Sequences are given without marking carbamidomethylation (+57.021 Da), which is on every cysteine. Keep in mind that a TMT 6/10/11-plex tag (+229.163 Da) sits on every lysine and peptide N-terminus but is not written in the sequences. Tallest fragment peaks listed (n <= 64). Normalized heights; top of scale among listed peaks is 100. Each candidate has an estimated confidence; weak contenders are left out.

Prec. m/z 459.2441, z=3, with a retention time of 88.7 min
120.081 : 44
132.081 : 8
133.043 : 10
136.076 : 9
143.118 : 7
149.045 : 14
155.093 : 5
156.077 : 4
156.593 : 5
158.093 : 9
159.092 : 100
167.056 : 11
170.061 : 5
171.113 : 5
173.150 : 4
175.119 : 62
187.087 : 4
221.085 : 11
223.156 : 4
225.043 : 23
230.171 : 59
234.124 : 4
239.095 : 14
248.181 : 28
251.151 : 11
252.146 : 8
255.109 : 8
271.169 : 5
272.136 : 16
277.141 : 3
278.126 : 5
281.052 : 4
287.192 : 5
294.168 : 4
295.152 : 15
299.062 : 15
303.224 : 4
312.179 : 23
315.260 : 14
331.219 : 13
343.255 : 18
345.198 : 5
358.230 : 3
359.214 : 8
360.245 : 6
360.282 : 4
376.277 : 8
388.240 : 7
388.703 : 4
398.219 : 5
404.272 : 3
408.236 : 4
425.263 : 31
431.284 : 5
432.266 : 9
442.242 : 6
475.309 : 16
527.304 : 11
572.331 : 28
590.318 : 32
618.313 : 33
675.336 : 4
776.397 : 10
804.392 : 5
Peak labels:
ion	m/z
F immonium	120.081
C(cam) immonium	133.043
y2 2+	156.593
y1-NH3	158.093
W immonium	159.092
y1	175.119
internal-LH-CO	223.156
tag ion	230.171
internal-LH	251.151
y2-H2O	294.168
y2-NH3	295.152
y2	312.179
a1	315.260
b1	343.255
internal-FLH	398.219
y3-NH3	408.236
y3	425.263
y4	572.331
a3	590.318
b3	618.313
a4	776.397
b4	804.392
Top hit: IDCWFLHR
How sure: 0.99
Theoretical neutral mass: 1374.7070 Da
Share of listed intensity explained: 61%
Measured neutral mass: 1374.710 Da

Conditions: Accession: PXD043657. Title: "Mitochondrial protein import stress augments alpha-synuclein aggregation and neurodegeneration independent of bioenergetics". The sample under study is from Mus musculus. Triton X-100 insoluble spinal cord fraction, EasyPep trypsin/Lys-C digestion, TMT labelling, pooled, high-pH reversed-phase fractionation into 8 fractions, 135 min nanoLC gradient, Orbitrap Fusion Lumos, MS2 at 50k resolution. Experimental condition: material: spinal cord, Triton X-100 insoluble fraction; extract: 0.5% Triton X-100 insoluble fraction. The protease here was trypsin. Source instrument: Orbitrap Fusion Lumos.